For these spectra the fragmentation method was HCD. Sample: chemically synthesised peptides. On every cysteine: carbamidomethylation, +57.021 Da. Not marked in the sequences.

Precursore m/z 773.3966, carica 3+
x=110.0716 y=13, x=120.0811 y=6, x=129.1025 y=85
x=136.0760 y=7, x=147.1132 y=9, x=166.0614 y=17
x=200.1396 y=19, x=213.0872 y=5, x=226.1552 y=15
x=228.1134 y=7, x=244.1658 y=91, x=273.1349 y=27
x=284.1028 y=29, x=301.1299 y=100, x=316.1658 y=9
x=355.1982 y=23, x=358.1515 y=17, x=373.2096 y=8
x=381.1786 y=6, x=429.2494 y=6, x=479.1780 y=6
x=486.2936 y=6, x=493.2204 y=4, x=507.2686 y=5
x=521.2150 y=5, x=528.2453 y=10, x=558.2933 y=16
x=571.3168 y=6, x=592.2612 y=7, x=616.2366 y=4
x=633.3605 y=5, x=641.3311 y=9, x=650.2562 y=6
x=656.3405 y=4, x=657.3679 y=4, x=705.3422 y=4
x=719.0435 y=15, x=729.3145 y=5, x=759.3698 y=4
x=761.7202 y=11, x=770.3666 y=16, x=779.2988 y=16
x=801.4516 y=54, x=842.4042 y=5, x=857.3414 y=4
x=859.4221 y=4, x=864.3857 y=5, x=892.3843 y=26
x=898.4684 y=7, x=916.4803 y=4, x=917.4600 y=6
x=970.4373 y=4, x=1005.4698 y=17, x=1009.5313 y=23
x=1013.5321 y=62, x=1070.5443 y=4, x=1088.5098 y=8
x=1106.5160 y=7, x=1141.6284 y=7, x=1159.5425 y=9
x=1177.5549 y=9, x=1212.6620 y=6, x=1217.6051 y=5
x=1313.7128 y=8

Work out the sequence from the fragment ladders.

The precursor appears at m/z 773.3966 with charge 3+; its neutral mass is 2317.168 Da.

The y series is read from the C-terminus and starts from water plus a proton (19.018):
y1 147.1132: +128.0954 = K
y2 244.1658: +97.0526 = P
y3 373.2096: +129.0438 = E
y4 486.2936: +113.0840 = L/I
y5 633.3605: +147.0669 = F
y7 801.4516: +168.0911 = a gap, perhaps A + P
y8 916.4803: +115.0287 = D
y9 1013.5321: +97.0518 = P
y10 1141.6284: +128.0963 = K
y11 1212.6620: +71.0336 = A
y12 1313.7128: +101.0508 = T
From the final y ion to the whole peptide (MH+): 1004.46 = an unresolved gap

Take a proton (1.007) as the start and read the b series from the N-terminus:
b2 301.1299: +300.1226 = a gap, perhaps H + Y, or N + W
b3 358.1515: +57.0216 = G
b4 521.2150: +163.0635 = Y
b5 650.2562: +129.0412 = E
b6 779.2988: +129.0426 = E
b7 892.3843: +113.0855 = L/I
b8 1005.4698: +113.0855 = L/I
b9 1106.5160: +101.0462 = T
b10 1177.5549: +71.0389 = A

Combined: [300.1226]GYEELLTAKPD[168.0911]FLEPK. These steps give only the mass of each gap. I and L are not distinguished.

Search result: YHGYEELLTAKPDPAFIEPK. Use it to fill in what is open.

300.1226: YH, 300.122 by calculation
168.0911: PA, 168.090 by calculation
Calculated mass 2317.163 Da; observed 2317.168 Da.

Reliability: very strong
Fragment ions: 147.1132 y1, 244.1658 y2, 373.2096 y3, 486.2936 y4, 633.3605 y5, 801.4516 y7, 916.4803 y8, 1013.5321 y9, 507.2686 y9^2, 1141.6284 y10, 571.3168 y10^2, 1212.6620 y11, 1313.7128 y12, 1009.5313 y18^2, 719.0435 y19^3, 301.1299 b2, 358.1515 b3, 521.2150 b4, 650.2562 b5, 779.2988 b6, 892.3843 b7, 1005.4698 b8, 1106.5160 b9, 1177.5549 b10, 759.3698 b13^2, 129.1025 y1-18, 226.1552 y2-18, 355.1982 y3-18, 898.4684 y8-18, 1088.5098 b9-18, 1159.5425 b10-18, 273.1349 a2, 493.2204 a4, 864.3857 a7, 200.1396 int AK, 213.0872 int PD, 316.1658 int PAF, 381.1786 int PDPA, 429.2494 int PAFI, 479.1780 int GYEE, 528.2453 int PDPAF, 558.2933 int PAFIE, 641.3311 int PDPAFI, 110.0716 imm(H), 120.0811 imm(F), 136.0760 imm(Y)